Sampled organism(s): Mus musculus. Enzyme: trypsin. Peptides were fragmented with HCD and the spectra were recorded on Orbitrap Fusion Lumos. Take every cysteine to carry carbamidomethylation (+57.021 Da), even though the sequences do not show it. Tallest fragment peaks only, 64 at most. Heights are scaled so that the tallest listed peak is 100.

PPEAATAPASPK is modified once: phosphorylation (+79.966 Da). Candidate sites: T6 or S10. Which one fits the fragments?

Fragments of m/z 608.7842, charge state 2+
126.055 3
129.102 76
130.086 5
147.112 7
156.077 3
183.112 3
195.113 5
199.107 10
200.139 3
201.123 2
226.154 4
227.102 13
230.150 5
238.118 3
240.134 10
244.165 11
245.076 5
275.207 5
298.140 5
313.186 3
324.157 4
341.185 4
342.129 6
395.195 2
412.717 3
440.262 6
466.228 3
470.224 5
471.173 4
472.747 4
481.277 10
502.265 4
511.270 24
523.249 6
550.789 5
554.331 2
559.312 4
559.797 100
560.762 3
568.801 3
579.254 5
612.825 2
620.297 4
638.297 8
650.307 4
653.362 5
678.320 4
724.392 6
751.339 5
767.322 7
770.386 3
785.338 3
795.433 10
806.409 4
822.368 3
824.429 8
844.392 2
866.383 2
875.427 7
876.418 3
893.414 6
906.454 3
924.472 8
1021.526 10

ion(s): y5 at 579.254 and b9 at 806.409 | fits: S10 | does not fit: T6. The site is S10, and the peptide is written PPEAATAPAS(ph)PK.

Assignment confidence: secure
Marked peaks:
129.102 y1-H2O
130.086 y1-NH3
147.112 y1
195.113 b2
199.107 internal-PE-CO
226.154 y2-H2O
227.102 internal-PE
240.134 internal-APA
244.165 y2
298.140 internal-PEA
313.186 y3-H3PO4
324.157 b3
341.185 internal-ATAP
395.195 b4
466.228 b5
470.224 internal-PEAAT
481.277 y5-H3PO4
511.270 y11-H3PO4²⁺
559.797 precursor-H3PO4²⁺
579.254 y5
620.297 b7-H2O
653.362 y7-H3PO4
724.392 y8-H3PO4
751.339 y7
795.433 y9-H3PO4
806.409 b9
822.368 y8
875.427 b10-H3PO4
893.414 y9
924.472 y10-H3PO4
1021.526 y11-H3PO4